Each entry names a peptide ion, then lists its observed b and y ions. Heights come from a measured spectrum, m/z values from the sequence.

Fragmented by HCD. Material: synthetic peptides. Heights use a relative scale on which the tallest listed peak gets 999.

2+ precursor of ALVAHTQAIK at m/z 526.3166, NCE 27
(980.589 11) = y9,
(905.520 218) = b9,
(867.505 508) = y8,
(792.436 271) = b8,
(768.436 799) = y7,
(721.399 99) = b7,
(697.399 508) = y6,
(593.341 38) = b6,
(560.340 251) = y5,
(492.293 89) = b5,
(490.798 230) = y9^2,
(459.293 64) = y4,
(434.256 999) = y8^2,
(396.722 41) = b8^2,
(384.722 320) = y7^2,
(361.203 12) = b7^2,
(355.234 79) = b4,
(349.203 179) = y6^2,
(331.234 44) = y3,
(284.197 370) = b3,
(260.197 66) = y2,
(185.128 616) = b2,
(147.113 267) = y1

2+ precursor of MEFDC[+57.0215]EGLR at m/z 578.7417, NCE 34
(1025.436 327) = y8,
(896.393 999) = y7,
(749.325 453) = y6,
(634.298 507) = y5,
(523.186 4) = b4,
(474.267 105) = y4,
(448.700 15) = y7^2,
(408.159 17) = b3,
(375.166 5) = y6^2,
(345.224 201) = y3,
(317.652 24) = y5^2,
(288.203 22) = y2,
(261.090 356) = b2,
(175.119 110) = y1

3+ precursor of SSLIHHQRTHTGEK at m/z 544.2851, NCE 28
(772.408 80) = y13^2,
(742.871 342) = b13^2,
(728.892 475) = y12^2,
(678.350 48) = b12^2,
(672.350 572) = y11^2,
(615.808 999) = y10^2,
(599.315 71) = b10^2,
(547.279 161) = y9^2,
(480.262 64) = b8^2,
(478.749 74) = y8^2,
(434.225 55) = y4,
(401.239 48) = b4,
(333.177 39) = y3,
(288.155 177) = b3,
(175.071 86) = b2,
(147.113 123) = y1

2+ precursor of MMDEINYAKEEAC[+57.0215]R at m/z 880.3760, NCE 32
(1497.664 185) = y12,
(1382.637 77) = y11,
(1253.594 247) = y10,
(1140.510 999) = y9,
(1026.467 473) = y8,
(863.404 776) = y7,
(814.856 178) = y13^2,
(792.367 474) = y6,
(749.336 211) = y12^2,
(734.285 26) = b6,
(691.822 156) = y11^2,
(664.272 353) = y5,
(627.301 133) = y10^2,
(570.759 164) = y9^2,
(535.229 237) = y4,
(507.158 417) = b4,
(406.187 173) = y3,
(378.115 372) = b3,
(335.150 59) = y2,
(263.088 184) = b2,
(175.119 170) = y1

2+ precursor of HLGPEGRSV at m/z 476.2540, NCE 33
(814.442 339) = y8,
(701.358 999) = y7,
(644.336 120) = y6,
(591.289 3) = b6,
(547.283 12) = y5,
(534.267 12) = b5,
(418.241 96) = y4,
(417.714 17) = b8^2,
(407.725 5) = y8^2,
(374.198 10) = b7^2,
(361.219 4) = y3,
(351.182 9) = y7^2,
(322.672 35) = y6^2,
(308.172 29) = b3,
(251.150 501) = b2,
(205.118 13) = y2,
(118.086 3) = y1

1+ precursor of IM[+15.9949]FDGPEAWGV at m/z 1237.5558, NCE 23
(1124.472 23) = y10,
(1120.477 190) = b10,
(1063.455 999) = b9,
(977.436 216) = y9,
(877.376 601) = b8,
(830.368 82) = y8,
(806.339 166) = b7,
(715.341 217) = y7,
(677.296 10) = b6,
(658.320 129) = y6,
(580.244 12) = b5,
(523.222 38) = b4,
(261.127 13) = b2